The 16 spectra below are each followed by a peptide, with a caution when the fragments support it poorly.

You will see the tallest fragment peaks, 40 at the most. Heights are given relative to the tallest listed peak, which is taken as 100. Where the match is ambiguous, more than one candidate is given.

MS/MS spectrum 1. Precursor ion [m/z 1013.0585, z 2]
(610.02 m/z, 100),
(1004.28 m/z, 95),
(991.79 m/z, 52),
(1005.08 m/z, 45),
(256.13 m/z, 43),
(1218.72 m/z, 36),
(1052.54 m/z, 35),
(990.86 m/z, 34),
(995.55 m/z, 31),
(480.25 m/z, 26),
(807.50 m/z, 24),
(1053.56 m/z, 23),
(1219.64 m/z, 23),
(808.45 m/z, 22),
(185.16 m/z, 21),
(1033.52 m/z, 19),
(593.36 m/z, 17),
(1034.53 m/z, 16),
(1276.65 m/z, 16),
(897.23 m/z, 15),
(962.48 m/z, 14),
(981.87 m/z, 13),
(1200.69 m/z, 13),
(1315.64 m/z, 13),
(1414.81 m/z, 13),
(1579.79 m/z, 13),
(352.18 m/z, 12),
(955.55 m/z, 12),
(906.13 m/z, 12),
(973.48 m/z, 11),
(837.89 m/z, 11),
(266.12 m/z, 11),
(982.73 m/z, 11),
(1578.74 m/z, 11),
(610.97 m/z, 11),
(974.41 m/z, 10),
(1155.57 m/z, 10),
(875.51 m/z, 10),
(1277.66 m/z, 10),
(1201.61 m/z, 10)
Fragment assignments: nothing assigned
Rank 1: unknown

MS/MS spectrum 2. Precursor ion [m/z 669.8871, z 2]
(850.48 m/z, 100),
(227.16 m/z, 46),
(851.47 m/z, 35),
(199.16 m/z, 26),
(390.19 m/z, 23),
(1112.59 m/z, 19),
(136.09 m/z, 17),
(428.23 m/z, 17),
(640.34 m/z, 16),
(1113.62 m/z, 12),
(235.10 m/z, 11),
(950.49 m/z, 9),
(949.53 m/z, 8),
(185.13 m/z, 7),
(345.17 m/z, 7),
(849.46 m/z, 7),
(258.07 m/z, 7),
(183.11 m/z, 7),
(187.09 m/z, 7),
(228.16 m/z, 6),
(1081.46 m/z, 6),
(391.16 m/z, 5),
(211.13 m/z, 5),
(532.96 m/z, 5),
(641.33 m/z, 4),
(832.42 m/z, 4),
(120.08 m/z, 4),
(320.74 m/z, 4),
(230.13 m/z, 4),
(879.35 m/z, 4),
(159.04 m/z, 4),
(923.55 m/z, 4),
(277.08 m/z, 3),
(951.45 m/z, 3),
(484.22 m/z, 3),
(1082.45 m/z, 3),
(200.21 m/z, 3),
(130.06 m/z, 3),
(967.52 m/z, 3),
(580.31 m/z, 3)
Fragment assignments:
imm Y	136.09
y1	185.13
a2	199.16
b2	227.16
y6++	320.74
b3	390.19
b3 isotope	391.16
y4	428.23
y6	640.34
y6 isotope	641.33
y8-H2O	832.42
y8	850.48
y8 isotope	851.47
y9	949.53
y10	1112.59
y10 isotope	1113.62
Rank 1: IIYVPLPDAATR(+10) - 99%

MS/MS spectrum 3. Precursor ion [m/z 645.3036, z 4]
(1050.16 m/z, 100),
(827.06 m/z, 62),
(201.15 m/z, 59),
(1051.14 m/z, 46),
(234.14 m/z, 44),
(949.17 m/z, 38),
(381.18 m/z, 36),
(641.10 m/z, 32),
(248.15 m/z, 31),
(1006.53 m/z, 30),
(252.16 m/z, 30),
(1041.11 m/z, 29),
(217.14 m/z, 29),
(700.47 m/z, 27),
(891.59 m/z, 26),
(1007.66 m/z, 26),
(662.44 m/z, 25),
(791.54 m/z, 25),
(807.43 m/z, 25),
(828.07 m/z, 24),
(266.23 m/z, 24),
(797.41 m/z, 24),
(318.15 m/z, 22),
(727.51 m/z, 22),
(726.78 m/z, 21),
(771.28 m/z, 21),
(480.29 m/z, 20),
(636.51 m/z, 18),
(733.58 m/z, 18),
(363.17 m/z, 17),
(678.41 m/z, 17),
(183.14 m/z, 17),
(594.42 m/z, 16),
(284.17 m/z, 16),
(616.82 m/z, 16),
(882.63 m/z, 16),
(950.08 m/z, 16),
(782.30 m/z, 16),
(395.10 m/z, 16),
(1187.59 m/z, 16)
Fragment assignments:
b2-H2O	234.14
b2	252.16
y2	284.17
b3-H2O	363.17
b3	381.18
b4	480.29
y9++	594.42
precursor-H2O++++	641.10
y10++	662.44
y5	678.41
y17+++	700.47
y11++	726.78
y18+++	733.58
y12++	791.54
b7	797.41
y6	807.43
y13++	827.06
y14-H2O++	882.63
y14++	891.59
y15++	949.17
y16++	1006.53
y17-H2O++	1041.11
y17++	1050.16
y9	1187.59
Rank 1: DK(+8)EVSDDEAEEK(+8)EDK(+8)EEEK(+8)EK(+8) - 99%

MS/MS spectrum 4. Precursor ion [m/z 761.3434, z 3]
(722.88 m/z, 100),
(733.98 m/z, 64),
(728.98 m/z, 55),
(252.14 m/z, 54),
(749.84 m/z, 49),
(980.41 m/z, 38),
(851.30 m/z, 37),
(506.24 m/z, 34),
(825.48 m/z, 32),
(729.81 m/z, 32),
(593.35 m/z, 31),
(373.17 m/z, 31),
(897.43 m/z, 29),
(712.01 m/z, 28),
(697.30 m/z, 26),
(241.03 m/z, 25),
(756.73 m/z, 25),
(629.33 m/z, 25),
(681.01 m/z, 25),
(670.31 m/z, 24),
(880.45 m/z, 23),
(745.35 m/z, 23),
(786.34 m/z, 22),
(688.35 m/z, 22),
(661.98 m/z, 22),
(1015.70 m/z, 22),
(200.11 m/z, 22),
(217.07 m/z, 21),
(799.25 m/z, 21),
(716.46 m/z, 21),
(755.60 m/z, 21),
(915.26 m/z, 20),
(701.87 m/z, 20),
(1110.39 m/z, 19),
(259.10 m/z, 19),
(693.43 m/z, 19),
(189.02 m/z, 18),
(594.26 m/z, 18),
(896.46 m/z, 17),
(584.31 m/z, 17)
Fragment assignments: nothing assigned
Rank 1: unassigned

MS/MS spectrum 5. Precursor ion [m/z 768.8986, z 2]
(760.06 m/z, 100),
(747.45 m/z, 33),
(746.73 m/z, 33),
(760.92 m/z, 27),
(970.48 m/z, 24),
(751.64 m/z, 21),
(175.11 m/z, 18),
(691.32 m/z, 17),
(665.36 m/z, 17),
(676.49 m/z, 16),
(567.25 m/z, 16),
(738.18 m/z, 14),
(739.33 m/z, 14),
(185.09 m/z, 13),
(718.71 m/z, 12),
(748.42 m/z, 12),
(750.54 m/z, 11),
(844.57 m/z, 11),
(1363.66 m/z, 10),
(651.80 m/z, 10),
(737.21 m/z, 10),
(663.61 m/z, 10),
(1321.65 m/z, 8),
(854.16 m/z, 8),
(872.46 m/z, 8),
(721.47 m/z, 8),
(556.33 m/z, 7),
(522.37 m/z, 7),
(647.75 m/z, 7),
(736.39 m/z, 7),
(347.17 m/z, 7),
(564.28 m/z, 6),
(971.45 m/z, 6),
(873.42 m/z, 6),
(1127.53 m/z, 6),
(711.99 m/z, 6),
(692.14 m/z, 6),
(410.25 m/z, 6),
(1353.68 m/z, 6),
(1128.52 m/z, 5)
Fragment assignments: nothing assigned
Rank 1: none found

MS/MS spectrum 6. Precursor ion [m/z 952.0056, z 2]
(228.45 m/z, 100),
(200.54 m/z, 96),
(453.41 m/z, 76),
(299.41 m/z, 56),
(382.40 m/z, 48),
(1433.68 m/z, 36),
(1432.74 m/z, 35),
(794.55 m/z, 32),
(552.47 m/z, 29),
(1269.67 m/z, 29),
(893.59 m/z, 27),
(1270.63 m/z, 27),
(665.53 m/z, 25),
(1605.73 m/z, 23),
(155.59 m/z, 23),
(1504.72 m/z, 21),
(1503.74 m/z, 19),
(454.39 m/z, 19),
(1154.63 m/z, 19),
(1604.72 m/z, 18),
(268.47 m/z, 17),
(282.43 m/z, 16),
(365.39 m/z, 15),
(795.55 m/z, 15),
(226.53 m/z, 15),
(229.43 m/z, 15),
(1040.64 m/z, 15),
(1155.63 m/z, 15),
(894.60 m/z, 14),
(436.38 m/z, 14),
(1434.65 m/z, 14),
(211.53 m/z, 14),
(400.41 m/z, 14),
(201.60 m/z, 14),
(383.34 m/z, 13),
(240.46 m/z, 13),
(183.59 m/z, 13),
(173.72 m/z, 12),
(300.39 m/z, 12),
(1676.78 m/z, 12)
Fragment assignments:
b2	228.45
y2	268.47
b3-NH3	282.43
b3	299.41
y3-NH3	365.39
y3	382.40
b4	400.41
y4-NH3	436.38
y4	453.41
y5	552.47
y6	665.53
y7	794.55
y7 isotope	795.55
y8	893.59
y8 isotope	894.60
y9	1040.64
y10	1154.63
y10 isotope	1155.63
y11	1269.67
y11 isotope	1270.63
y12	1432.74
b13-NH3	1433.68
b13-NH3 isotope	1434.65
y13 or b14-H2O	1503.74
b14-NH3	1504.72
y14	1604.72
Rank 1: NLATAYDNFVELVANLK(+8) - 99%

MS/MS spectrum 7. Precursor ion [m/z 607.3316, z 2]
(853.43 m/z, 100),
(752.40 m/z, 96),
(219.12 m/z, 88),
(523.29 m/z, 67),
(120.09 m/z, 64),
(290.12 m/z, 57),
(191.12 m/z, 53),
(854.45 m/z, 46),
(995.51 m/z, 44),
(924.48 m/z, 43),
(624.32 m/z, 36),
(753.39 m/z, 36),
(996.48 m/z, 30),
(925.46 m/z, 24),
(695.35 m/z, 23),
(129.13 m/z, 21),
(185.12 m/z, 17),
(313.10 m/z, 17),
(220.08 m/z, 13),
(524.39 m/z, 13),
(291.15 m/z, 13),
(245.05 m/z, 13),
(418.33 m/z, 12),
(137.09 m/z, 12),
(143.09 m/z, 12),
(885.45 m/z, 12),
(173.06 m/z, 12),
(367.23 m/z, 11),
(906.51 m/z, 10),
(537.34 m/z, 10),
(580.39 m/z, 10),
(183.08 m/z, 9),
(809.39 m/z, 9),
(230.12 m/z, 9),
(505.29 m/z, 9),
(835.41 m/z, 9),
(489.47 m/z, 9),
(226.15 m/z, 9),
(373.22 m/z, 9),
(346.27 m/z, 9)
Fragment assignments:
y1	185.12
a2	191.12
b2	219.12
b3	290.12
y3	313.10
y9-H2O++	418.33
y5-H2O	505.29
y5	523.29
y5 isotope	524.39
y6	624.32
y7	695.35
y8	752.40
y8 isotope	753.39
y9-H2O	835.41
y9	853.43
y9 isotope	854.45
y10-H2O	906.51
y10	924.48
y10 isotope	925.46
y11	995.51
y11 isotope	996.48
Rank 1: FAAATGATPIAGR(+10) - 99%

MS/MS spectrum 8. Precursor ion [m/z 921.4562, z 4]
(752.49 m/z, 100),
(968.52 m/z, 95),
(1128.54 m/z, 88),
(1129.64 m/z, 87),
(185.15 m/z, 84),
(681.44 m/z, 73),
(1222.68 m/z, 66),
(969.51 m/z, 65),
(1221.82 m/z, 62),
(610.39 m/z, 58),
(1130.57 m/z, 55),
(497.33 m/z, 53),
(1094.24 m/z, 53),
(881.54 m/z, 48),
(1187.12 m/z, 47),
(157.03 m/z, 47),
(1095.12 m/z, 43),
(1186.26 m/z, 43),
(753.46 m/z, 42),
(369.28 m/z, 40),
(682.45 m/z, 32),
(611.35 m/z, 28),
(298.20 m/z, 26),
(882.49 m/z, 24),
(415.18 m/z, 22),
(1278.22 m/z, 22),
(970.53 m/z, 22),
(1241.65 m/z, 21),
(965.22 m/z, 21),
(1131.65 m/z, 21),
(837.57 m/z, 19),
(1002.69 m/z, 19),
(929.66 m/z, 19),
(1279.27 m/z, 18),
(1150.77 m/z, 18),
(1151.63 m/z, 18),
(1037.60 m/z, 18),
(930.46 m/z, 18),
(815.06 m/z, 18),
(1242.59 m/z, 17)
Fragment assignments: nothing assigned
Rank 1: unidentified

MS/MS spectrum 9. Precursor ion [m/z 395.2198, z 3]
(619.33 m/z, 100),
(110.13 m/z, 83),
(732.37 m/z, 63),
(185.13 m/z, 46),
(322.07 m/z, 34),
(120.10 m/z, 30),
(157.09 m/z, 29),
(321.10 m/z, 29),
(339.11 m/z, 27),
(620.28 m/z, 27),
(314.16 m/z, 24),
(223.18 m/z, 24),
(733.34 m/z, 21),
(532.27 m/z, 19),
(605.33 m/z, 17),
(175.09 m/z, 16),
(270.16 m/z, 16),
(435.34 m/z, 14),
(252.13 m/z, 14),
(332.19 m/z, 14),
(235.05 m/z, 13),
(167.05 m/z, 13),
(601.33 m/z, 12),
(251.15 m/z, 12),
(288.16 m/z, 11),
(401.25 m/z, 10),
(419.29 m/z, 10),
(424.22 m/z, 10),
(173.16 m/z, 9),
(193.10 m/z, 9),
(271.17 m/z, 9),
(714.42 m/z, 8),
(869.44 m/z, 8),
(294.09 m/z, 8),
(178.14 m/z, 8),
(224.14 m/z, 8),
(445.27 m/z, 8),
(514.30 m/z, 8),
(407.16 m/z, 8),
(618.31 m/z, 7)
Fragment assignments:
imm H	110.13
imm F	120.10
y1-H2O or y2++	167.05
a2	173.16
y1	185.13
y3++	223.18
y2-H2O	314.16
y2	332.19
a4	424.22
y7++	435.34
y3	445.27
y4-H2O	514.30
y4	532.27
y5-H2O	601.33
y5	619.33
y5 isotope	620.28
y6-H2O	714.42
y6	732.37
y6 isotope	733.34
y7	869.44
Rank 1: LSNHISSLFR(+10) - 99%

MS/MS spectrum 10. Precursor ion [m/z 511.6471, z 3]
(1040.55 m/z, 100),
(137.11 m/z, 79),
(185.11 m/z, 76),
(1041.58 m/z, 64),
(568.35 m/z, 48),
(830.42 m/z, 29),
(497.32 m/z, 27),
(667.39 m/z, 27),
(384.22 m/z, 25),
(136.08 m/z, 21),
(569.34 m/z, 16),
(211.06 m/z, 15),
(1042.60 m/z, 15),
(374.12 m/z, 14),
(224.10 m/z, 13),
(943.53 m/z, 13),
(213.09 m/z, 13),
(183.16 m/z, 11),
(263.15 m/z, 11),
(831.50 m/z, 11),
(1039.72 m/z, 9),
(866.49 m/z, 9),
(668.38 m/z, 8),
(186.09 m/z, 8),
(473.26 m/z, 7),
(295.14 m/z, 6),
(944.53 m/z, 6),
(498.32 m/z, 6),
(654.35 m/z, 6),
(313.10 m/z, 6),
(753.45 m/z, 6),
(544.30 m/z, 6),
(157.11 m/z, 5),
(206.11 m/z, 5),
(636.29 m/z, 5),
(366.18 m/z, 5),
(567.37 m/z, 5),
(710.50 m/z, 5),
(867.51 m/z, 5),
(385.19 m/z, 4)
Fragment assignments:
imm Y	136.08
y2++	157.11
y1	185.11
b2	213.09
y2-H2O	295.14
y2	313.10
y3-H2O	366.18
y3	384.22
y3 isotope	385.19
y4	497.32
y4 isotope	498.32
y5	568.35
y5 isotope	569.34
y6	667.39
y6 isotope	668.38
y13++	710.50
y7	830.42
y7 isotope	831.50
b8	866.49
b8 isotope	867.51
y8	943.53
y8 isotope	944.53
y9	1040.55
y9 isotope	1041.58
Rank 1: IVGSK(+8)PLYVALAQR(+10) - 99%

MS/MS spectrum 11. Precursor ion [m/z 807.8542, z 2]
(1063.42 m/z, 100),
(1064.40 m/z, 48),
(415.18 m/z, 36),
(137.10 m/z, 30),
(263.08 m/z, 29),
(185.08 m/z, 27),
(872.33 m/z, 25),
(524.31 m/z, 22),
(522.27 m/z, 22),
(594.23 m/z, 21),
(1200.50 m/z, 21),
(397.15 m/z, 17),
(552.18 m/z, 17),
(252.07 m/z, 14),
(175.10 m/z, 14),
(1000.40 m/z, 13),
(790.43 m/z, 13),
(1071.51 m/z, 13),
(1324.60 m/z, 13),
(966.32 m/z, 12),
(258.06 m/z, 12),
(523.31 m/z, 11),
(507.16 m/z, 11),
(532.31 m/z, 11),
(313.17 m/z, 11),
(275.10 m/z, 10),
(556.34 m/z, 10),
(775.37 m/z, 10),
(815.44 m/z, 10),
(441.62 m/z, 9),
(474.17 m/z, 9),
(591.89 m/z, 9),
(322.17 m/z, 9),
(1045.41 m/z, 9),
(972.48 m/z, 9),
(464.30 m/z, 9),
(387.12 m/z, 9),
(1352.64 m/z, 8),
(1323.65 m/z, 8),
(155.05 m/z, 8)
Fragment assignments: nothing assigned
Rank 1: not identified

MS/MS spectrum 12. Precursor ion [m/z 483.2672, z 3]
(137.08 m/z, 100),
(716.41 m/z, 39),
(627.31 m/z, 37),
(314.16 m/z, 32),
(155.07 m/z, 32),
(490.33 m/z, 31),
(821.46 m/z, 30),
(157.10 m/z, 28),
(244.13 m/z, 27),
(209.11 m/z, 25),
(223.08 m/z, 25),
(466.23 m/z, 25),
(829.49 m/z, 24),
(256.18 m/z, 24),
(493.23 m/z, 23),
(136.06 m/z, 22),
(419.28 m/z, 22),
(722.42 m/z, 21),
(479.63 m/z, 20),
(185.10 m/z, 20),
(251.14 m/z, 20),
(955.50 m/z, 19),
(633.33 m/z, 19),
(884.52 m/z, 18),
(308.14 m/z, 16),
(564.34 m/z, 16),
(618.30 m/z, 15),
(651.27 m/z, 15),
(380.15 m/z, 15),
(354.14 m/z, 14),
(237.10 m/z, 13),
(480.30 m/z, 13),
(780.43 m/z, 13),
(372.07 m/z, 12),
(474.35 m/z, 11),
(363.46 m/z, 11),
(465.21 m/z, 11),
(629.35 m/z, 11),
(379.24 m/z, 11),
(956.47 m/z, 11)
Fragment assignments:
imm Y	136.06
y1-H2O	137.08
y1	155.07
a3	223.08
b3	251.14
y2	256.18
y5++	314.16
b4	380.15
y3	419.28
b10++	479.63
y4	490.33
b5	493.23
b6	564.34
y5	627.31
b7-H2O	633.33
b7	651.27
b8	722.42
y7-NH3	780.43
b9	821.46
y8	884.52
y9	955.50
y9 isotope	956.47
Rank 1: K(+8)GGELASAVHAYTK(+8) - 99%

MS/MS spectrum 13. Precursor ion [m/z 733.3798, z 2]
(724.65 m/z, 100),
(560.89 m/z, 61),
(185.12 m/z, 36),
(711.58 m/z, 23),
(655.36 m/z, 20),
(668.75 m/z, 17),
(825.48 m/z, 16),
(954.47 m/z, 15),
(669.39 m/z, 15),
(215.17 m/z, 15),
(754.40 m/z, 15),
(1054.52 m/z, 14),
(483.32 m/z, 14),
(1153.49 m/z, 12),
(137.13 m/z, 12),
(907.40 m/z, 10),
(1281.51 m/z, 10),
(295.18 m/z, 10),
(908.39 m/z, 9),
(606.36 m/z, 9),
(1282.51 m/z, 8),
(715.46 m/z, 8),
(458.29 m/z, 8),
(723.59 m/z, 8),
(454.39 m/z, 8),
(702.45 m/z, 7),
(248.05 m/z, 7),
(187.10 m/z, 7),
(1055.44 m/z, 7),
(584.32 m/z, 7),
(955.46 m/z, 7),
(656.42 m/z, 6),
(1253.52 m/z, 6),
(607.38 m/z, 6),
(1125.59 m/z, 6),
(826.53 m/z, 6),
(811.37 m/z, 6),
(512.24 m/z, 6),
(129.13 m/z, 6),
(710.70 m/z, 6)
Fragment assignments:
y1	185.12
y2-H2O	295.18
y4	483.32
b4	512.24
y10++	560.89
y5	584.32
y6	655.36
y6 isotope	656.42
y12++	668.75
precursor-H2O++	724.65
y7	754.40
b7	811.37
y8	825.48
y8 isotope	826.53
y9	954.47
b10	1054.52
b10 isotope	1055.44
a11	1125.59
b11	1153.49
b12	1281.51
b12 isotope	1282.51
Rank 1: ETDR(+10)EAVATAVQR(+10) - 99%

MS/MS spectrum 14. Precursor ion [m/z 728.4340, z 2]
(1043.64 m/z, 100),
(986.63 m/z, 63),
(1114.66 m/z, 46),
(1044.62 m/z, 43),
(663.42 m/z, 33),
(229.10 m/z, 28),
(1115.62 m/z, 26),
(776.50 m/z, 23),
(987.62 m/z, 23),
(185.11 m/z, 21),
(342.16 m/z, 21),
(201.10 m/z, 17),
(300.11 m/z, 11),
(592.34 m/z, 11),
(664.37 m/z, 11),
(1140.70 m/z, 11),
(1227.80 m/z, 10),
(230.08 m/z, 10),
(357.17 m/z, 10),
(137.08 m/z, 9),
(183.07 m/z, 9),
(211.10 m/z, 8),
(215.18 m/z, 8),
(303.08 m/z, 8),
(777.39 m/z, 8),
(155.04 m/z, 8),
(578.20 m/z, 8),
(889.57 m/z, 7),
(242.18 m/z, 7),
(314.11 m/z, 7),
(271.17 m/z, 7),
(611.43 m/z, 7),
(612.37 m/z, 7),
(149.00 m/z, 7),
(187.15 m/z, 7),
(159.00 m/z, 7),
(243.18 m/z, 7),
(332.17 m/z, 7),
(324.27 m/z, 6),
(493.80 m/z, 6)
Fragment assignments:
y1	185.11
a2	201.10
b2-H2O	211.10
b2	229.10
b3-H2O	324.27
y2	332.17
b3	342.16
y8++	493.80
y4	592.34
y5	663.42
y5 isotope	664.37
y6	776.50
y6 isotope	777.39
y7	889.57
y8	986.63
y8 isotope	987.62
y9	1043.64
y9 isotope	1044.62
y10	1114.66
y10 isotope	1115.62
y11	1227.80
Rank 1: LDLAGPLLAFLFR(+10) - 99%

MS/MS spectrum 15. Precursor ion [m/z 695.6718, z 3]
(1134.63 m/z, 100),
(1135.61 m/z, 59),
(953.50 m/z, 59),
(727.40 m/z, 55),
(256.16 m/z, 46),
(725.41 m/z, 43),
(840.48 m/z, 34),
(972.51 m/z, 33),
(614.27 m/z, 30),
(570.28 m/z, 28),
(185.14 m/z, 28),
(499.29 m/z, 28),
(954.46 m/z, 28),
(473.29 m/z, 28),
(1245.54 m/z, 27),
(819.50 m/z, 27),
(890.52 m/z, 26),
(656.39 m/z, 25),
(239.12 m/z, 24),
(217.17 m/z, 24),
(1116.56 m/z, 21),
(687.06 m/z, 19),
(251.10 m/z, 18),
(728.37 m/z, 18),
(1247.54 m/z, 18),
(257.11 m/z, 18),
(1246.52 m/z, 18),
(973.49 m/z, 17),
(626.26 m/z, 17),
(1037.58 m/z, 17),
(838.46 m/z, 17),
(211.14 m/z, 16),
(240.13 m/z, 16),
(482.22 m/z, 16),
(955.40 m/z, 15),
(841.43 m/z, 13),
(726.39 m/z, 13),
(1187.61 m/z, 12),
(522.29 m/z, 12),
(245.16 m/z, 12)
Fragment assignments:
y1	185.14
y2-NH3	239.12
y2	256.16
b4	482.22
y4	499.29
b5-NH3	522.29
y5	614.27
b6	626.26
b7	725.41
b7 isotope	726.39
y6	727.40
y6 isotope	728.37
b8	838.46
y7	840.48
y7 isotope	841.43
b9	953.50
b9 isotope	954.46
b10	1116.56
b11	1245.54
b11 isotope	1246.52
y10	1247.54
Rank 1: R(+10)AEDGSVIDYELIDQDAR(+10) - 99%

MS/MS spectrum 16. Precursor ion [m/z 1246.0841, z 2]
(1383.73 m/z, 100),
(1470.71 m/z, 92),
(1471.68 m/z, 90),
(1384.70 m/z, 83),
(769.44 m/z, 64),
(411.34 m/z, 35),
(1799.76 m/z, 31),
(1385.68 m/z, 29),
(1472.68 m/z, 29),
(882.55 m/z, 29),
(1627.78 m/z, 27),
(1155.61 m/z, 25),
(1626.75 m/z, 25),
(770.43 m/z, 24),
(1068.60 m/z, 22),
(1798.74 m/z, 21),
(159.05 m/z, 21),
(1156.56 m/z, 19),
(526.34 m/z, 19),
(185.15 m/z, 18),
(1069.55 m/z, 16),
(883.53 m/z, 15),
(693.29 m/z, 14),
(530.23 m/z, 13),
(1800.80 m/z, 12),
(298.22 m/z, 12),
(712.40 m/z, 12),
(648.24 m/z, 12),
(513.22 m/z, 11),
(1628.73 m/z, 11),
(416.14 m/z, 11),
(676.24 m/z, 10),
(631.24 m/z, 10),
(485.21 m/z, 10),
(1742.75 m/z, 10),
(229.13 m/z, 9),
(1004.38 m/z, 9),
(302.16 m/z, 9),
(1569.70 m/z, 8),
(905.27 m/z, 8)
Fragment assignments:
y1	185.15
y2	298.22
b2	302.16
y3	411.34
b3	416.14
b4-NH3	513.22
y4	526.34
b4	530.23
b5-NH3	676.24
b5	693.29
y6	712.40
y7	769.44
y7 isotope	770.43
y8	882.55
y8 isotope	883.53
b8-NH3	905.27
b9-NH3	1004.38
y9	1068.60
y9 isotope	1069.55
y10	1155.61
y10 isotope	1156.56
y12	1383.73
y12 isotope	1384.70
y13	1470.71
y13 isotope	1471.68
y14	1569.70
y15	1626.75
y15 isotope	1627.78
Rank 1: WDNNYGDGVSPMSWIGSVDILR(+10) - 99%

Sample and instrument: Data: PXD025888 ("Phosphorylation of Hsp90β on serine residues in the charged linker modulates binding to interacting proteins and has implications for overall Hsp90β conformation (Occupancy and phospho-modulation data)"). The sample derives from Homo sapiens. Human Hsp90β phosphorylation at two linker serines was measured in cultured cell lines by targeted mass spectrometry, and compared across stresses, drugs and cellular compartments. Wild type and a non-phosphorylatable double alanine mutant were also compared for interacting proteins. Measured on Orbitrap Fusion. Expect fragment mass errors of up to 0.5 m/z.